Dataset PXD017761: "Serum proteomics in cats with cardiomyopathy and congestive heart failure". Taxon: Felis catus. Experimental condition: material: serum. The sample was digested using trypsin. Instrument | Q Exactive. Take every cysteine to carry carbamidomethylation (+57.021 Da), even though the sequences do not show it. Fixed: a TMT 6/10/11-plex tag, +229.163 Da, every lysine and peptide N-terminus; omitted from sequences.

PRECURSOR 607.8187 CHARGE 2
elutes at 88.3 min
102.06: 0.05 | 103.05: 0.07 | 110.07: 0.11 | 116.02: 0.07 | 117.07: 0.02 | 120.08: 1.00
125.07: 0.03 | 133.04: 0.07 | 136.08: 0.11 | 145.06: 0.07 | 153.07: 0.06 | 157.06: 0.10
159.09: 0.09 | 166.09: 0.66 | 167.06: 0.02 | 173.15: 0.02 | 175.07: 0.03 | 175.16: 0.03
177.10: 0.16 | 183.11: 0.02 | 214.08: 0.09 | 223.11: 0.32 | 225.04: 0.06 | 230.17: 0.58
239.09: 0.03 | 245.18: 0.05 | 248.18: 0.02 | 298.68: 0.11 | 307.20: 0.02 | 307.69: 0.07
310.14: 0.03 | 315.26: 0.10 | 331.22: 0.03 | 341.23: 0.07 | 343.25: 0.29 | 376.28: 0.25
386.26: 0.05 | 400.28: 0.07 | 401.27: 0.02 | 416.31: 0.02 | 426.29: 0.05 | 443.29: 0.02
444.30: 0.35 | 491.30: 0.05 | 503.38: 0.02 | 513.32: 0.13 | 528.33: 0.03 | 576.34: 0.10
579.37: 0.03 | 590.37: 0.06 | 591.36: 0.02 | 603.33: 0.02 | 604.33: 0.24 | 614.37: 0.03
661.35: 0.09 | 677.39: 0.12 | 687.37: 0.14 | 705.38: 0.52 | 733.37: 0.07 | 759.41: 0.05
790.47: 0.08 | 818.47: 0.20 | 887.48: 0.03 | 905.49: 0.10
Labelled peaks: 166.09: y1+, 223.11: y2+, 310.14: y3+, 343.25: b1+, 444.30: b2+, 604.33: b3+, 705.38: b4+, 818.47: b5+, 905.49: b6+, 426.29: b2-H2O+, 687.37: b4-H2O+, 887.48: b6-H2O+, 315.26: a1+, 416.31: a2+, 576.34: a3+, 677.39: a4+, 790.47: a5+, 117.07: internal SG-CO, 145.06: internal SG, 157.06: internal SS-H2O, 175.07: internal SS, 120.08: Imm-F, 133.04: Imm-C(cam), 230.17: cleaved tag
Top hit: LTCTLSSGF
Probability correct: 99%
Modified residues: only the fixed ones; Calculated mass: 1213.6216 Da; Mass error: +1.1 ppm; Matched intensity: 68%; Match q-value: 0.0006; Neutral mass: 1213.623 Da; Specificity: one end was not made by the enzyme; Order taken from the database: none